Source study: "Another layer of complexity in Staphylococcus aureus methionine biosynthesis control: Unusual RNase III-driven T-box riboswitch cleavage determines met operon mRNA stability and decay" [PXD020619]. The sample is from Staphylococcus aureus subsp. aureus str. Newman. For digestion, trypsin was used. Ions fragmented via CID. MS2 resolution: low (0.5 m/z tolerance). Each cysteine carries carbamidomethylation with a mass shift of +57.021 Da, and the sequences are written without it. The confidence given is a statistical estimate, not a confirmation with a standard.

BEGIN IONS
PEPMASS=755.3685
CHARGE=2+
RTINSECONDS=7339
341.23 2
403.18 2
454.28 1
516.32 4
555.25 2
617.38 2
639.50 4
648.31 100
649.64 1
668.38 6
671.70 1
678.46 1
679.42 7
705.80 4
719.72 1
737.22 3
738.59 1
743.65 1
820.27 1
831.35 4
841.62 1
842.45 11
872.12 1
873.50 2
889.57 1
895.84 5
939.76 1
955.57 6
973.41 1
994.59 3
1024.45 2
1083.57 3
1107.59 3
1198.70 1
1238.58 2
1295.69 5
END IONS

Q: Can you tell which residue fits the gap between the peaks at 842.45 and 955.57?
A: The gap amounts to 113.12; the matching residue is leucine or isoleucine (L/I) at residue mass 113.08.

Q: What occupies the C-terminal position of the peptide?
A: Arginine (R).

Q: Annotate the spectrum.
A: 403.18 is y3; 516.32 is y4; 555.25 is b5; 639.50 is y10-H2O^2; 648.31 is y10^2; 668.38 is b6; 679.42 is y5; 705.80 is y11^2; 831.35 is b7; 842.45 is y6; 955.57 is y7; 994.59 is b8; 1083.57 is y8; 1107.59 is b9; 1238.58 is b10; 1295.69 is y10

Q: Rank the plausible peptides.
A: VDPDQLYYLMSR[+10.0083] (0.99)

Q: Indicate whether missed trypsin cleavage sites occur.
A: Missed cleavages: none.

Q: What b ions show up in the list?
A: b5, b6, b7, b8, b9 and b10.

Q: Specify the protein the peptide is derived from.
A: FeS assembly protein SufD (sufD, A0A0H3KFA1), residues 382 to 393.

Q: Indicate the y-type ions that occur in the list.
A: y3, y4, y5, y6, y7, y8, y10 and y11.